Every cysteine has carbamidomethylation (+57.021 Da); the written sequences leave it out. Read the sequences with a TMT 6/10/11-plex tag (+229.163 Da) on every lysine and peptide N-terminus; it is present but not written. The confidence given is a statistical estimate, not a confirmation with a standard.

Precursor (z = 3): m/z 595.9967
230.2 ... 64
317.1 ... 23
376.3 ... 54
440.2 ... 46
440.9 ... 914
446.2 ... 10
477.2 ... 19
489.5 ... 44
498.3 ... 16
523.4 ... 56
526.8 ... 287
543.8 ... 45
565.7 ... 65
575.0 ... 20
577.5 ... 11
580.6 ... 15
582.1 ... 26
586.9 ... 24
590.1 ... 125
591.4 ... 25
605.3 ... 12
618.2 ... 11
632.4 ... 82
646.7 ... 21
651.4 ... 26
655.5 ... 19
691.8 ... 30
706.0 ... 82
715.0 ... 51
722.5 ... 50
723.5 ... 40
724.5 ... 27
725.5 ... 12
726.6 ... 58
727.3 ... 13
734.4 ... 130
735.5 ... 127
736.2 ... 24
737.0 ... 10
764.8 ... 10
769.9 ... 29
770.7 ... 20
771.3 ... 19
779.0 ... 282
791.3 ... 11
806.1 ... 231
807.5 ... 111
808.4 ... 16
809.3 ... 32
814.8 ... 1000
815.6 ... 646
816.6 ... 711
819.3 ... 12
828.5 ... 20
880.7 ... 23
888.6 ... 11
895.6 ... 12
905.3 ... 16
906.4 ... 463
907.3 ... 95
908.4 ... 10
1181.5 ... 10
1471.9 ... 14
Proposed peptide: SCQEGDKFK (confidence 99%)
Modifications: only the fixed ones; Formula: C69[13C]12H131N16[15N]3O23S; Precursor mass error: -0.9 ppm; Explained intensity: 38%; Bond coverage: 6 of 8; Specificity: one end was not made by the enzyme; Order taken from the database: C2-E4
Assignments:
317.1,b1
376.3,y1
440.9,y3^2
489.5,y4-H2O^2
523.4,y2
526.8,y5^2
590.1,precursor-H2O^3
632.4,b7^2
706.0,b8^2
726.6,y8-H2O^2
734.4,b4
791.3,b5
880.7,y3
906.4,b6
907.3,b6 iso1

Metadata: organism=Homo sapiens. The sample: fraction: 2. Proteins were subjected to digestion with trypsin. Mass spectrometer: Orbitrap Fusion Lumos. Fragmentation method: CID. Expect fragment mass errors of up to 0.5 m/z.